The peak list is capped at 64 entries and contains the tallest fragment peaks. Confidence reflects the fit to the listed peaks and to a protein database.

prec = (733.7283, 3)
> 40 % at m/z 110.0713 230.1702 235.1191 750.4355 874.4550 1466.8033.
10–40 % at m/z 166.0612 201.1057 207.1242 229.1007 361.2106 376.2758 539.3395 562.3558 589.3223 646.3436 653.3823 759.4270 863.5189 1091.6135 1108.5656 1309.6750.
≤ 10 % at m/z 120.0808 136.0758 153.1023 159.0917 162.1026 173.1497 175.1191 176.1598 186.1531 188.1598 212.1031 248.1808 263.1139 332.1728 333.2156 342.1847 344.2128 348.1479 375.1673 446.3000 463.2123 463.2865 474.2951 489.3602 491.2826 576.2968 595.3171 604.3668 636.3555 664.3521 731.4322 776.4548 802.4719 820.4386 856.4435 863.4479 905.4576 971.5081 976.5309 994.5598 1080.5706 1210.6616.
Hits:
#1 [TMT6plex]-MLDGLDPHPMLPNYK[TMT6plex] - 99%
Chemical formula: C94[13C]8H161N21[15N]2O26S2
Error: -0.1 ppm
Explained intensity: 77%
Cleavages seen: 14 of 14
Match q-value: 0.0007
Precursor neutral mass: 2198.163 Da
Fragment ions: 376.2758 = y1 +K[TMT6plex]; 539.3395 = y2 +Y; 653.3823 = y3 +N; 750.4355 = y4 +P; 863.5189 = y5 +L; 994.5598 = y6 +M; 1091.6135 = y7 +P; 863.4479 = y13++; 361.2106 = b1 +[TMT6plex]-M; 474.2951 = b2 +L; 589.3223 = b3 +D; 646.3436 = b4 +G; 759.4270 = b5 +L; 874.4550 = b6 +D; 971.5081 = b7 +P; 1108.5656 = b8 +H; 636.3555 = y3-NH3; 856.4435 = b6-H2O; 333.2156 = a1; 446.3000 = a2; 731.4322 = a5; 1080.5706 = a8; 201.1057 = internal PM-CO; 207.1242 = internal PH-CO; 212.1031 = internal PN; 229.1007 = internal PM; 235.1191 = internal PH; 332.1728 = internal PHP; 342.1847 = internal PML; 375.1673 = internal PNY; 463.2123 = internal PHPM; 576.2968 = internal PHPML; 110.0713 = Imm-H; 136.0758 = Imm-Y; 230.1702 = tag ion

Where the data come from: The biological source of the sample is Homo sapiens. Sample conditions: material: esophageal biopsy; multiplexed: Barrett's esophagus, paired adjacent normal and non-Barrett's control biopsies. The proteins had been digested by trypsin. MS used: Q Exactive HF-X. Charge deconvolution was applied to those fragments whose charge was readable.